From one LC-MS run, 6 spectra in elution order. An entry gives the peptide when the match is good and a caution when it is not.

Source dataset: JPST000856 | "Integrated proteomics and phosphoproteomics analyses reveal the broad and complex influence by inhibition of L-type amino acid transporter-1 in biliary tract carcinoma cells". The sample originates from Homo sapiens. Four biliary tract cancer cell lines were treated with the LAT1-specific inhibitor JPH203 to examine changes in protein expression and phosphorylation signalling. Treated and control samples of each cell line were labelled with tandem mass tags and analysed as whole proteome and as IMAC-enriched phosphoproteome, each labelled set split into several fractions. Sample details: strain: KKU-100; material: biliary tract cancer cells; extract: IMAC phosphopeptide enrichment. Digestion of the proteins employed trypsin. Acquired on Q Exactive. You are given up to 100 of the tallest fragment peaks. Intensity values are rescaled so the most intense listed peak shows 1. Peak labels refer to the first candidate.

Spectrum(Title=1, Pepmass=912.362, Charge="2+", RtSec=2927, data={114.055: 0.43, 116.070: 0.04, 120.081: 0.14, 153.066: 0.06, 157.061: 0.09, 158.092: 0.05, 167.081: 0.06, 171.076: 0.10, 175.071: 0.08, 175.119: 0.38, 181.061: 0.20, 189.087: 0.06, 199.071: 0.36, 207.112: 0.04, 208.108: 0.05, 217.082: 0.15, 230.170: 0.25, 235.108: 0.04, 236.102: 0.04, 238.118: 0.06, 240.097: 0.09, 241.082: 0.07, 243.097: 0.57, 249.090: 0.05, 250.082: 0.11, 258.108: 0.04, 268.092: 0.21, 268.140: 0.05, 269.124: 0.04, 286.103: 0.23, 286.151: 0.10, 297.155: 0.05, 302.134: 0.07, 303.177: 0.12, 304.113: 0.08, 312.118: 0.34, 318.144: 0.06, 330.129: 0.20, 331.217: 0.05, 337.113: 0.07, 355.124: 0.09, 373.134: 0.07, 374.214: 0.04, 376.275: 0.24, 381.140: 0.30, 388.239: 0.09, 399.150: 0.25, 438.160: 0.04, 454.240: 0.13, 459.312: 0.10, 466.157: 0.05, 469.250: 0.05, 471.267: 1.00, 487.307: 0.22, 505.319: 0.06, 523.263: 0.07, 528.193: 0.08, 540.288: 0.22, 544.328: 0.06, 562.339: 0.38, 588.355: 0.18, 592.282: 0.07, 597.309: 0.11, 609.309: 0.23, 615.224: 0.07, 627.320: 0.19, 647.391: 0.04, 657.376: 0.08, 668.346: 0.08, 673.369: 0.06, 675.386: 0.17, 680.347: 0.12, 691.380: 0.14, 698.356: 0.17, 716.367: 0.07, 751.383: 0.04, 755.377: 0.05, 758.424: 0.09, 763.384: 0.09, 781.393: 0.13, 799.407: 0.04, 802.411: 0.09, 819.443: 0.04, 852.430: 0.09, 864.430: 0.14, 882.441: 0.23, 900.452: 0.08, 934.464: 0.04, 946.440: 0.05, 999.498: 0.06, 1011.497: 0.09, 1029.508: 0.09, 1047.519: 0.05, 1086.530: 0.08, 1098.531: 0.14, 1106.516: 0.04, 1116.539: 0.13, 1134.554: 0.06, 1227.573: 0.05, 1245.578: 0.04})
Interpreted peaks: 175.119 -> y1 +R; 303.177 -> y2 +Q; 374.214 -> y3 +A; 471.267 -> y4 +P; 114.055 -> b1 +(+42.01)-A; 243.097 -> b2 +E; 330.129 -> b3 +S; 158.092 -> y1-NH3; 286.151 -> y2-NH3; 454.240 -> y4-NH3; 540.288 -> y5-H3PO4; 627.320 -> y6-H3PO4; 698.356 -> y7-H3PO4; 946.440 -> y9-H3PO4; 312.118 -> b3-H2O; 399.150 -> b4-H2O; 528.193 -> b5-H2O; 615.224 -> b6-H2O; 302.134 -> a3; 286.103 -> internal ESS-H2O; 297.155 -> internal PAQ; 304.113 -> internal ESS; 120.081 -> immonium F
Potential peptides:
- (+42.01)-AESSESFTM(+15.99)ASS(+79.97)PAQR: 0.95
Elemental formula: C70H111N20O33PS

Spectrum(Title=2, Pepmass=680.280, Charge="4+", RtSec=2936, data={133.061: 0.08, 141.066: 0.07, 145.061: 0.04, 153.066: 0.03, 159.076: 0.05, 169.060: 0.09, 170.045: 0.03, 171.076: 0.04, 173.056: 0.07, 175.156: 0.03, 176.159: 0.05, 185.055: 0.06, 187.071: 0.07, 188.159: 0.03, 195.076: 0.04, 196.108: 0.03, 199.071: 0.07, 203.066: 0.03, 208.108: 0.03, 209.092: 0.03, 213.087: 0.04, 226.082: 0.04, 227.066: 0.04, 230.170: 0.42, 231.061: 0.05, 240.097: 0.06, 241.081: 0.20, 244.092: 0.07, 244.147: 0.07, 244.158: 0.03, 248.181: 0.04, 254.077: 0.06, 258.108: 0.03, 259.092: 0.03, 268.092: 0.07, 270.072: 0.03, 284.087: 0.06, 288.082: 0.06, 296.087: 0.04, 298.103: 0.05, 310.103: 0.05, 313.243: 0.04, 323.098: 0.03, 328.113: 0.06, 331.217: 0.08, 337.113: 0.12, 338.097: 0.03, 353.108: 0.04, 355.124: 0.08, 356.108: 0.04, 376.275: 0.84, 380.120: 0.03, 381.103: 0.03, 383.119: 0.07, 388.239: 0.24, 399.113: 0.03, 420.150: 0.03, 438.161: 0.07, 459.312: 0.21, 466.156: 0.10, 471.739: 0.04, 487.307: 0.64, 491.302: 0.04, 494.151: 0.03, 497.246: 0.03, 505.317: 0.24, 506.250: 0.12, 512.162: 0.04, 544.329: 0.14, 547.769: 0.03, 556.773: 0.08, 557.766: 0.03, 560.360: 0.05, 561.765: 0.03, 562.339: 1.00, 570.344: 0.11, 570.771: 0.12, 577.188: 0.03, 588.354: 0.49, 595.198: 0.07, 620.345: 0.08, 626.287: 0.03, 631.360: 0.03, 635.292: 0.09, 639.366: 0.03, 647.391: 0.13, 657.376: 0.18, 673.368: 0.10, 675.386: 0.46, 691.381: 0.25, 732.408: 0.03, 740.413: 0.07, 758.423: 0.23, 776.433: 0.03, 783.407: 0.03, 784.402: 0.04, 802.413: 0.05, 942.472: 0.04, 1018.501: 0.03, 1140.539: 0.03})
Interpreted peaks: 376.275 -> y1 +K(+229.16); 505.317 -> y2 +E; 562.339 -> y3 +G; 691.381 -> y4 +E; 331.217 -> b1 +(+229.16)-T; 388.239 -> b2 +G; 487.307 -> b3 +V; 588.354 -> b4 +T; 675.386 -> b5 +S; 776.433 -> b6 +T; 244.158 -> y2-H2O(2+); 544.329 -> y3-H2O; 673.368 -> y4-H2O; 802.413 -> y5-NH3; 570.344 -> b4-H2O; 657.376 -> b5-H2O; 758.423 -> b6-H2O; 459.312 -> a3; 560.360 -> a4; 647.391 -> a5; 145.061 -> internal GD-CO; 159.076 -> internal EG-CO; 169.060 -> internal EG-H2O; 173.056 -> internal GD; 187.071 -> internal EG; 203.066 -> internal DD-CO; 231.061 -> internal DD; 240.097 -> internal QE-H2O; 241.081 -> internal EE-H2O; 244.092 -> internal DQ; 258.108 -> internal QE; 259.092 -> internal EE; 288.082 -> internal GDD; 230.170 -> intact tag
Potential peptides:
- (+229.16)-TGVTSTS(+79.97)DS(+79.97)EEEGDDQEGEK(+229.16): 0.95
Elemental formula: C96[13C]8H168N24[15N]2O54P2

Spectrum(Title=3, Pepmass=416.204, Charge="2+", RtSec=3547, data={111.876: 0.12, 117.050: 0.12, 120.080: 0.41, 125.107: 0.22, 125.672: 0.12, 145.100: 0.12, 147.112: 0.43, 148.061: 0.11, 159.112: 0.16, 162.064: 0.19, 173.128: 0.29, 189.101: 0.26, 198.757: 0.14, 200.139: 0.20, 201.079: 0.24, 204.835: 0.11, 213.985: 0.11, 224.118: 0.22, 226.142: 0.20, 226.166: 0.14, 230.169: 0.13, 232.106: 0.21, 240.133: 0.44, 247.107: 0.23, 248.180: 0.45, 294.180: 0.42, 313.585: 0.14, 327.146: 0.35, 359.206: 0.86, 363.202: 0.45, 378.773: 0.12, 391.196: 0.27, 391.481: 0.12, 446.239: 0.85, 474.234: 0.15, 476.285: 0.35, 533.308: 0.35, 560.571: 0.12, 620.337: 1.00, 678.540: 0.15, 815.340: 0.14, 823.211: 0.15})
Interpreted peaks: no ion series assigned
Potential peptides: no peptide assigned

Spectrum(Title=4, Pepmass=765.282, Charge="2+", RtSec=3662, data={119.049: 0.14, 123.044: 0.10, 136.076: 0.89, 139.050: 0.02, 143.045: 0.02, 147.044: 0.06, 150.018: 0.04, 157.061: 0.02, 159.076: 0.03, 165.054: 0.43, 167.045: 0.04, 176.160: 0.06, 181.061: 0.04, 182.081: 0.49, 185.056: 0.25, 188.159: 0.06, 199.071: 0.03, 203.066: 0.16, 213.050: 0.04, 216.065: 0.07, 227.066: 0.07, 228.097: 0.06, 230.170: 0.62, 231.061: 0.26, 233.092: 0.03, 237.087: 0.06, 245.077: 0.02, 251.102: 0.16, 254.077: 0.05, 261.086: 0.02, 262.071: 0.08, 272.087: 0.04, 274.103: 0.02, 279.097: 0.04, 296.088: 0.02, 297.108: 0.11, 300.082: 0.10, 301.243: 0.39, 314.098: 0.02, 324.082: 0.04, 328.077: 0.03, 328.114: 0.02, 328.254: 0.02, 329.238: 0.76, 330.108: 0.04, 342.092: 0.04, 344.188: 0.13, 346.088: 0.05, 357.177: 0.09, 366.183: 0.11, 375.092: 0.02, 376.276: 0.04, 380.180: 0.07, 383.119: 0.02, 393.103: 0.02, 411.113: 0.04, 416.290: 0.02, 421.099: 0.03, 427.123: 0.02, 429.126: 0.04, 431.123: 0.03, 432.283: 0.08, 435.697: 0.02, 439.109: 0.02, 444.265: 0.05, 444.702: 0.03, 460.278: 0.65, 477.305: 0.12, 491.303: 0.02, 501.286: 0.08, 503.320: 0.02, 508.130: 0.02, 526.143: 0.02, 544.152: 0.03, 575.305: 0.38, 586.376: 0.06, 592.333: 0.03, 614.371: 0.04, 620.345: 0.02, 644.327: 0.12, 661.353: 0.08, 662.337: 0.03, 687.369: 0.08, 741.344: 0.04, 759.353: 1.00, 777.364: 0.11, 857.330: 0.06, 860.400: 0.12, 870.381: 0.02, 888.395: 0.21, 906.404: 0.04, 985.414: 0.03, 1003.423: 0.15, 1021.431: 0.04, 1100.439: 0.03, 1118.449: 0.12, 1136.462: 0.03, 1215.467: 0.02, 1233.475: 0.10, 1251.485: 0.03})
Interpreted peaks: 182.081 -> y1 +Y; 297.108 -> y2 +D; 1118.449 -> b7; 1233.475 -> b8 +D; 279.097 -> y2-H2O; 1215.467 -> b8-H2O; 136.076 -> immonium Y; 230.170 -> intact tag
Potential peptides:
- (+229.16)-HGAS(+79.97)VNY(+79.97)DDY: 0.85
Elemental formula: C57[13C]4H87N14[15N]O27P2

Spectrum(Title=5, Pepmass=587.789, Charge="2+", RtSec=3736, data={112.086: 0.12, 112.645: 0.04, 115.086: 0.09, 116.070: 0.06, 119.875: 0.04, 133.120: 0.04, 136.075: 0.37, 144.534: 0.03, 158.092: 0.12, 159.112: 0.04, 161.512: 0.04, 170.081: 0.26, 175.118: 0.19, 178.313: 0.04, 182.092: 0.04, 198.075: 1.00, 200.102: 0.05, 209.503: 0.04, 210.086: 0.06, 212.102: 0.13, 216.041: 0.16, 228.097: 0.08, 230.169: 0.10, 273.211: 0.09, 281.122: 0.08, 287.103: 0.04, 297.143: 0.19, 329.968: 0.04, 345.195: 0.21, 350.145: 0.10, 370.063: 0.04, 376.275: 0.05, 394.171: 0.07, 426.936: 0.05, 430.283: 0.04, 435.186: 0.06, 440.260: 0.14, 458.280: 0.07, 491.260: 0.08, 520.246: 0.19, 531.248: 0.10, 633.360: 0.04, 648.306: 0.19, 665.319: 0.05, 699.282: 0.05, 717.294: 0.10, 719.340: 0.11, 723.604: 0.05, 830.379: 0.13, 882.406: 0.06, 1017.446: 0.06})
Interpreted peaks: 175.118 -> y1 +R; 717.294 -> y5; 830.379 -> y6 +L; 345.195 -> b1 +(+229.16)-D; 458.280 -> b2 +L; 158.092 -> y1-NH3; 699.282 -> y5-H2O; 350.145 -> y5-H2O(2+); 430.283 -> a2; 112.086 -> immonium R-NH3; 230.169 -> intact tag
Potential peptides:
- (+229.16)-DLDS(+79.97)IFR: 0.30

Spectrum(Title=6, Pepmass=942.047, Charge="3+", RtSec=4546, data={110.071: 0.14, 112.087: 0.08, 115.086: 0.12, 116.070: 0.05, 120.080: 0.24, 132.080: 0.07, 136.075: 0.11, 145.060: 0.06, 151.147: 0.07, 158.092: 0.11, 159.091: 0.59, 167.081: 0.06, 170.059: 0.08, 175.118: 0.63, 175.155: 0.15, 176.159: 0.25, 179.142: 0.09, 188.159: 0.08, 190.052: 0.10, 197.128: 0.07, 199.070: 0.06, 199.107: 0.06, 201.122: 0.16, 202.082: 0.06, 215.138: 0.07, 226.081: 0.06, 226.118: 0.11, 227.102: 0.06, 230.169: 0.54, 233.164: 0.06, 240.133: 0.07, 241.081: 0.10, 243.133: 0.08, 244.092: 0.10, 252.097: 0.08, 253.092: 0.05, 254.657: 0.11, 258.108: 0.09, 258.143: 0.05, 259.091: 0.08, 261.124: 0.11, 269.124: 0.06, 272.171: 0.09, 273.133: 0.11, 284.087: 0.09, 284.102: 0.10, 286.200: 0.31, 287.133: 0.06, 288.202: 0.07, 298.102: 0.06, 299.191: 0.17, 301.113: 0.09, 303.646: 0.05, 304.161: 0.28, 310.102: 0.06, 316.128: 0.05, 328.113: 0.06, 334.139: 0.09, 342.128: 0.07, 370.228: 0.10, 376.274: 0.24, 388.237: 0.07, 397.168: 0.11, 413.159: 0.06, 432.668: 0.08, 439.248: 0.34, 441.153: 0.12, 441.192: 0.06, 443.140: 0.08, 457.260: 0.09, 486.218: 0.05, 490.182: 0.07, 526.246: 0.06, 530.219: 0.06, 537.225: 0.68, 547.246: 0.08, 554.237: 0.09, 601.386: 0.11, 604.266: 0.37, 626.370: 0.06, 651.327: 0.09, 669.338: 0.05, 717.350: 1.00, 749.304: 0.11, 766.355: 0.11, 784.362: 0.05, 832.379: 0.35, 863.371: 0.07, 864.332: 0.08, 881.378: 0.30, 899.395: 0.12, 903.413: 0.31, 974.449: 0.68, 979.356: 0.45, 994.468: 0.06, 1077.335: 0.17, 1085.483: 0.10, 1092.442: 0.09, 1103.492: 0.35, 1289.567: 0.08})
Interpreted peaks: 175.118 -> y1 +R; 304.161 -> y2 +E; 547.246 -> y4 +NE; 604.266 -> y5 +G; 717.350 -> y6 +L; 832.379 -> y7 +D; 903.413 -> y8 +A; 974.449 -> y9 +A; 1103.492 -> y10 +E; 1289.567 -> y11 +W; 397.168 -> b1 +(+229.16)-S(+79.97); 1077.335 -> b7; 158.092 -> y1-NH3; 287.133 -> y2-NH3; 530.219 -> y4-NH3; 1085.483 -> y10-H2O; 370.228 -> b2-H3PO4; 537.225 -> b3-H3PO4; 749.304 -> b5-H3PO4; 864.332 -> b6-H3PO4; 979.356 -> b7-H3PO4; 1092.442 -> b8-H3PO4; 145.060 -> internal GS; 202.082 -> internal SN; 226.081 -> internal NE-H2O; 240.133 -> internal LGS-H2O; 241.081 -> internal EE-H2O; 244.092 -> internal NE; 258.108 -> internal AAD; 258.143 -> internal LGS; 259.091 -> internal EE; 301.113 -> internal GNE; 316.128 -> internal WE; 328.113 -> internal PDD; 443.140 -> internal PDDD; 112.087 -> immonium R-NH3; 159.091 -> immonium W; 230.169 -> intact tag
Potential peptides:
- (+229.16)-S(+79.97)AS(+79.97)PDDDLGSSNWEAADLGNEER: 0.99
Elemental formula: C106[13C]4H169N30[15N]O52P2